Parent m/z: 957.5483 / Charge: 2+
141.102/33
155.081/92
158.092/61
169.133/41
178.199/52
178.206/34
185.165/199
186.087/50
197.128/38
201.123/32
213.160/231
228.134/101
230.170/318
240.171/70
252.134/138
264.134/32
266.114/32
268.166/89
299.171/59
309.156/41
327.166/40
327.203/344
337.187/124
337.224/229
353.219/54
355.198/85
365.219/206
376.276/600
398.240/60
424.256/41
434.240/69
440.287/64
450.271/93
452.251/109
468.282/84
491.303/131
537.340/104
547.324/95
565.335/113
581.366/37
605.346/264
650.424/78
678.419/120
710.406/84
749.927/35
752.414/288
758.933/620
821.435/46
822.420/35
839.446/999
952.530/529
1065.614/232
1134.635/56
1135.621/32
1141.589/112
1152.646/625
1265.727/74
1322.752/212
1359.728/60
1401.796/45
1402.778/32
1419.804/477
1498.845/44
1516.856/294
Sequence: VLNAPPGISLISFNDK[TMT6plex]
Conf.: almost certain
Modified residues: a TMT 6/10/11-plex tag on K16 | Error: -0.2 ppm | Matched intensity: 83% | Backbone bonds with an ion: 14 of 15 | Neutral mass: 1913.082 Da
Matched peaks: {"y1": 376.276, "y2": 491.303, "y3": 605.346, "y4": 752.414, "y5": 839.446, "y6": 952.530, "y7": 1065.614, "y8": 1152.646, "y9": 1265.727, "y10": 1322.752, "y11": 1419.804, "y11++": 710.406, "y12": 1516.856, "y12++": 758.933, "b2": 213.160, "b3": 327.203, "b4": 398.240, "y5-H2O": 821.435, "y5-NH3": 822.420, "y8-H2O": 1134.635, "y8-NH3": 1135.621, "y11-H2O": 1401.796, "y11-NH3": 1402.778, "y12-H2O": 1498.845, "y12-H2O++": 749.927, "a2": 185.165, "internal-PG": 155.081, "internal-NA-CO": 158.092, "internal-NA": 186.087, "internal-IS": 201.123, "internal-LN": 228.134, "internal-PPG": 252.134, "internal-PGI": 268.166, "internal-LNA": 299.171, "internal-PGIS": 355.198, "internal-PPGI": 365.219, "internal-PPGIS": 452.251, "internal-PGISL": 468.282, "internal-PPGISL": 565.335, "internal-PGISLI": 581.366, "tag ion": 230.170}

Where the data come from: Material from Mus musculus was analysed. Recorded for this sample: run type: fraction series; material: liver; genotype: Hlcs floxed; time: 24 h fasted; tmt mix: eGFP-injected control and iCre-injected Hlcs liver knockout; fraction: 9. The protease here was trypsin. Data were collected with HCD fragmentation on Orbitrap Fusion Lumos.